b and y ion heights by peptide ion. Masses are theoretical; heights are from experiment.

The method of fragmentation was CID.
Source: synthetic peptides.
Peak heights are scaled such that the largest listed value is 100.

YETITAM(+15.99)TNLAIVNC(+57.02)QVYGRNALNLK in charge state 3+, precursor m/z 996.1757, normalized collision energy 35
394.1609 (4) (b3) | 507.2449 (1) (b4) | 608.2926 (2) (b5) | 718.3774 (2) (y12(2+))
775.3988 (6) (y13(2+)) | 824.9330 (11) (y14(2+)) | 826.3651 (4) (b7) | 828.5050 (4) (y7)
881.4750 (11) (y15(2+)) | 885.5265 (2) (y8) | 916.9936 (19) (y16(2+)) | 927.4128 (2) (b8)
973.5356 (8) (y17(2+)) | 1030.5571 (19) (y18(2+)) | 1048.5898 (2) (y9) | 1081.0809 (32) (y19(2+))
1147.6582 (2) (y10) | 1154.5398 (42) (b10) | 1158.0615 (7) (b20(2+)) | 1190.1172 (48) (y21(2+))
1215.0830 (1) (b21(2+)) | 1225.5769 (2) (b11) | 1240.6410 (100) (y22(2+)) | 1297.1831 (15) (y23(2+))
1307.1437 (1) (b23(2+)) | 1338.6610 (2) (b12) | 1347.7069 (17) (y24(2+)) | 1412.2283 (1) (y25(2+))
1420.7072 (1) (b25(2+))

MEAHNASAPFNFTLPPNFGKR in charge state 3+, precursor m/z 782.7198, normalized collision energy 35
235.0968 (2) (b4(2+)) | 261.0904 (1) (b2) | 327.6368 (1) (b6(2+)) | 332.1275 (2) (b3)
359.7034 (6) (y6(2+)) | 360.2354 (3) (y3) | 371.1529 (2) (b7(2+)) | 406.6714 (1) (b8(2+))
408.2298 (14) (y7(2+)) | 455.1978 (3) (b9(2+)) | 464.7718 (5) (y8(2+)) | 469.1864 (4) (b4)
507.3038 (4) (y4) | 515.2957 (3) (y9(2+)) | 528.7320 (2) (b10(2+)) | 583.2293 (7) (b5)
585.7535 (5) (b11(2+)) | 588.8298 (5) (y10(2+)) | 621.3467 (6) (y5) | 645.8513 (5) (y11(2+))
654.2664 (9) (b6) | 659.2877 (11) (b12(2+)) | 709.8115 (15) (b13(2+)) | 718.3995 (18) (y6)
719.3855 (15) (y12(2+)) | 741.2985 (9) (b7) | 766.3536 (17) (b14(2+)) | 767.9119 (26) (y13(2+))
803.4304 (5) (y14(2+)) | 812.3356 (14) (b8) | 814.8799 (4) (b15(2+)) | 815.4523 (100) (y7)
846.9465 (9) (y15(2+)) | 863.4063 (4) (b16(2+)) | 882.4650 (10) (y16(2+)) | 909.3883 (3) (b9)
920.4278 (4) (b17(2+)) | 928.5363 (14) (y8) | 939.4865 (17) (y17(2+)) | 993.9620 (2) (b18(2+))
1008.0159 (5) (y18(2+)) | 1022.4727 (4) (b19(2+)) | 1029.5840 (14) (y9) | 1043.5345 (12) (y19(2+))
1056.4568 (6) (b10) | 1086.5201 (4) (b20(2+)) | 1108.0558 (2) (y20(2+)) | 1170.4996 (4) (b11)
1176.6523 (3) (y10) | 1290.6953 (1) (y11) | 1317.5681 (2) (b12) | 1418.6157 (3) (b13)
1531.6998 (6) (b14)

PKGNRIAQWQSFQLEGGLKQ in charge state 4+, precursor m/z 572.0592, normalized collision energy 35
275.1714 (2) (y2) | 372.7162 (3) (y7(2+)) | 388.2554 (1) (y3) | 393.8842 (1) (b10(3+))
422.8949 (1) (b11(3+)) | 436.7455 (3) (y8(2+)) | 445.2769 (3) (y4) | 471.9177 (2) (b12(3+))
502.2984 (18) (y5) | 510.2797 (2) (y9(2+)) | 514.6039 (16) (b13(3+)) | 552.2986 (27) (b14(3+))
553.3205 (30) (b5) | 590.3227 (7) (b10(2+)) | 595.3128 (25) (b15(3+)) | 614.3199 (9) (b16(3+))
631.3409 (10) (y6) | 633.8387 (5) (b11(2+)) | 668.3535 (1) (y17(3+)) | 671.0218 (7) (b18(3+))
687.3606 (2) (y18(3+)) | 707.3729 (11) (b12(2+)) | 713.7201 (100) (b19(3+)) | 730.0589 (1) (y19(3+))
737.4417 (3) (b7) | 744.4250 (7) (y7) | 771.4022 (13) (b13(2+)) | 827.9443 (7) (b14(2+))
872.4836 (2) (y8) | 949.4870 (2) (b17(2+)) | 1006.0291 (17) (b18(2+))

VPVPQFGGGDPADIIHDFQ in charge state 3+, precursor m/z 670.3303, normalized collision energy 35
294.1448 (1) (y2) | 296.1969 (3) (b3) | 386.7030 (2) (y6(2+)) | 409.1718 (1) (y3)
444.2165 (2) (y7(2+)) | 521.3082 (4) (b5) | 528.2615 (27) (y9(2+)) | 546.2307 (8) (y4)
585.7749 (3) (y10(2+)) | 614.2856 (8) (y11(2+)) | 642.7964 (18) (y12(2+)) | 659.3148 (21) (y5)
725.3981 (4) (b7) | 744.8413 (2) (y14(2+)) | 772.3988 (8) (y6) | 782.4196 (2) (b8)
800.9095 (11) (b16(2+)) | 808.8706 (1) (y15(2+)) | 839.4410 (4) (b9) | 857.3970 (3) (y16(2+))
858.4230 (9) (b17(2+)) | 887.4258 (12) (y7) | 906.9312 (1) (y17(2+)) | 931.9572 (100) (b18(2+))
954.4680 (34) (b10) | 955.4576 (18) (y18(2+)) | 958.4629 (3) (y8) | 1055.5156 (4) (y9)
1122.5579 (1) (b12) | 1237.5848 (6) (b13)

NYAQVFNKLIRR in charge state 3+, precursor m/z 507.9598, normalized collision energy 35
175.1190 (1) (y1) | 278.1135 (9) (b2) | 279.1977 (2) (y4(2+)) | 331.2201 (1) (y2)
349.1506 (6) (b3) | 400.2667 (1) (y6(2+)) | 444.3041 (2) (y3) | 473.8009 (19) (y7(2+))
477.2092 (3) (b4) | 483.2456 (2) (b8(2+)) | 523.3351 (17) (y8(2+)) | 587.3644 (26) (y9(2+))
622.8829 (100) (y10(2+)) | 674.3802 (3) (b11(2+)) | 704.4146 (14) (y11(2+)) | 799.5261 (1) (y6)

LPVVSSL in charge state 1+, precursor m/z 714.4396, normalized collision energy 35
211.1441 (7) (b2) | 219.1339 (4) (y2) | 306.1660 (5) (y3) | 310.2125 (45) (b3)
405.2344 (20) (y4) | 409.2809 (100) (b4) | 496.3130 (62) (b5) | 504.3028 (7) (y5)
583.3450 (41) (b6) | 601.3555 (42) (y6)

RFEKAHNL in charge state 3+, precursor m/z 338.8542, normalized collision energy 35
132.1019 (5) (y1) | 246.1448 (9) (y2) | 291.6715 (6) (y5(2+)) | 304.1768 (8) (b2)
383.2037 (1) (y3) | 385.2088 (73) (b6(2+)) | 433.2194 (34) (b3) | 442.2303 (100) (b7(2+))
454.2408 (8) (y4) | 561.3143 (1) (b4)

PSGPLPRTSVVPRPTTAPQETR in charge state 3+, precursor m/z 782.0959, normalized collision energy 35
276.1666 (12) (y2) | 496.7798 (2) (b10(2+)) | 500.7565 (2) (y9(2+)) | 546.3140 (1) (b11(2+))
594.8404 (1) (b12(2+)) | 627.3335 (4) (y11(2+)) | 630.3206 (5) (y5) | 672.8909 (24) (b13(2+))
676.8677 (3) (y12(2+)) | 701.3577 (3) (y6) | 705.4042 (2) (b7) | 721.4174 (2) (b14(2+))
726.4019 (2) (y13(2+)) | 769.9179 (18) (y14(2+)) | 771.9412 (5) (b15(2+)) | 802.4053 (2) (y7)
820.4418 (5) (y15(2+)) | 822.4650 (3) (b16(2+)) | 857.9836 (13) (b17(2+)) | 893.4839 (2) (b9)
903.4531 (2) (y8) | 906.5099 (1) (b18(2+)) | 947.0187 (2) (y17(2+)) | 970.5392 (13) (b19(2+))
992.5524 (4) (b10) | 1000.5058 (26) (y9) | 1035.0605 (100) (b20(2+)) | 1052.0870 (2) (y19(2+))
1085.5844 (8) (b21(2+)) | 1091.6207 (12) (b11)

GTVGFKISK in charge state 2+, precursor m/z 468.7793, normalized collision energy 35
147.1128 (3) (y1) | 159.0764 (4) (b2) | 234.1448 (10) (y2) | 311.6998 (2) (y5(2+))
315.1663 (3) (b4) | 340.2105 (9) (y6(2+)) | 347.2289 (9) (y3) | 389.7447 (100) (y7(2+))
440.2686 (7) (y8(2+)) | 475.3239 (9) (y4) | 590.3297 (2) (b6) | 622.3923 (21) (y5)
679.4138 (91) (y6) | 703.4138 (13) (b7) | 778.4822 (24) (y7) | 790.4457 (12) (b8)